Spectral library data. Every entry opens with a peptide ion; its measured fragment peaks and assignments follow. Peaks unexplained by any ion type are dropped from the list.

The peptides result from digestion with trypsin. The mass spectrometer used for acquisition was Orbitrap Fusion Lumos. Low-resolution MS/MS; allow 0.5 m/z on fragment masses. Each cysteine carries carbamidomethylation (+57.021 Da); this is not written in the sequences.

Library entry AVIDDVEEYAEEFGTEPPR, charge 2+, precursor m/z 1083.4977
1553.8 : 999 y13
1295.7 : 741 y11
1132.7 : 679 y10
1424.7 : 600 y12
369.5 : 500 y3
1061.6 : 382 y9
1882.8 : 313 y16
803.6 : 277 y7
932.6 : 265 y8
1652.8 : 247 y14
656.5 : 220 y6
1767.8 : 192 y15
1535.7 : 186 y13-H2O
514.5 : 151 b5
1406.7 : 133 y12-H2O
1043.7 : 81 y9-H2O
498.5 : 71 y4
1995.9 : 71 y17
613.5 : 65 b6
871.6 : 62 b8
1277.7 : 59 y11-H2O
599.5 : 57 y5
742.5 : 49 b7
1864.8 : 48 y16-H2O
1114.7 : 48 y10-H2O
585.5 : 47 a6
496.4 : 45 b5-H2O
1034.6 : 45 b9
914.6 : 42 y8-H2O
370.4 : 39 y3 iso1
399.5 : 37 b4
1749.8 : 34 y15-H2O
1105.7 : 31 b10
595.5 : 31 b6-H2O
Match confidence: 0.99

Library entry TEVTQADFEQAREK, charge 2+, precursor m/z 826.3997
1093.6 : 999 y9
1322.7 : 899 y11
1022.6 : 597 y8
1221.6 : 582 y10
907.5 : 430 y7
231.1 : 320 b2
711.5 : 291 y12 2+
662.1 : 287 y11 2+
1421.9 : 210 y12
1203.6 : 188 b11-NH3 or y10-H2O
631.4 : 169 y5
760.5 : 165 y6
330.2 : 155 b3
745.5 : 135 b7
1075.6 : 105 y9-H2O
1304.7 : 97 y11-H2O
431.3 : 96 b4
503.4 : 87 y4
611.5 : 83 y10 2+
203.1 : 79 a2
Match confidence: 0.99

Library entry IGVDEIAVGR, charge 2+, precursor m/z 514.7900
915.5 : 999 y9
759.4 : 770 y7
644.4 : 292 y6
858.5 : 289 y8
402.4 : 255 y4
385.3 : 98 b4 or y4-NH3
175.2 : 79 y1
496.3 : 77 b5-H2O
171.1 : 76 b2
599.4 : 74 a6
331.3 : 68 y3
367.2 : 64 b4-H2O
Match confidence: 0.99

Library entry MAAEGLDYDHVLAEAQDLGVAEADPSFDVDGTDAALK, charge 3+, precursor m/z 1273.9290
1335.7 : 999 y13
1315.7 : 279 b12
1450.7 : 242 y14
1721.8 : 223 y17
1515.8 : 213 b14 or b29 2+
1521.8 : 193 y15
1202.5 : 191 b11
1386.7 : 190 b13
675.4 : 175 y7
915.7 : 169 b17 2+
1586.8 : 154 b15
1004.5 : 146 y10
1650.8 : 144 y16
790.4 : 130 y8
889.5 : 117 y9
1238.6 : 117 y12
1829.9 : 112 b17
668.6 : 106 y13 2+
1151.6 : 104 y11
1103.5 : 104 b10
1076.5 : 96 b21-H2O 2+
1184.6 : 92 b11-H2O
1714.9 : 90 b16
1000.6 : 77 b19 2+
1427.7 : 77 y28 2+
1317.7 : 74 y13-H2O
1877.9 : 62 y19
986.6 : 59 y10-H2O
1943.0 : 59 b18
1174.6 : 56 a11
758.6 : 55 b14 2+
1234.1 : 49 b24-H2O 2+
402.3 : 46 y4
991.6 : 45 b19-H2O 2+
1432.7 : 42 y14-H2O
1075.5 : 40 a10
Match confidence: 0.99

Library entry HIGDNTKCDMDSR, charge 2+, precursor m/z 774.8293
1298.6 : 999 y11
1287.6 : 323 b11
706.5 : 298 y12 2+
262.1 : 193 y2
1126.6 : 192 y9
1411.7 : 185 y12
223.2 : 171 a2
251.2 : 171 b2
765.7 : 138 p-H2O 2+
650.1 : 132 y11 2+
783.4 : 131 y6
911.4 : 97 y7
508.2 : 84 y4
1280.6 : 84 y11-H2O
1041.5 : 74 b9
1012.4 : 73 y8
620.4 : 60 b6-H2O
1241.6 : 59 y10
638.3 : 49 b6
423.3 : 45 b4
623.4 : 42 y5
Match confidence: 0.99

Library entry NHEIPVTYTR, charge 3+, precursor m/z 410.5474
494.3 : 999 b4
540.4 : 980 y4
381.2 : 377 b3
439.3 : 298 y3
639.4 : 158 y5
252.2 : 124 b2
276.2 : 96 y2
621.4 : 85 y5-H2O
175.2 : 75 y1
690.4 : 75 b6
591.3 : 70 b5
522.3 : 59 y4-H2O
364.2 : 55 b3-NH3
363.2 : 36 b3-H2O
736.4 : 36 y6
476.3 : 35 b4-H2O
Match confidence: 0.99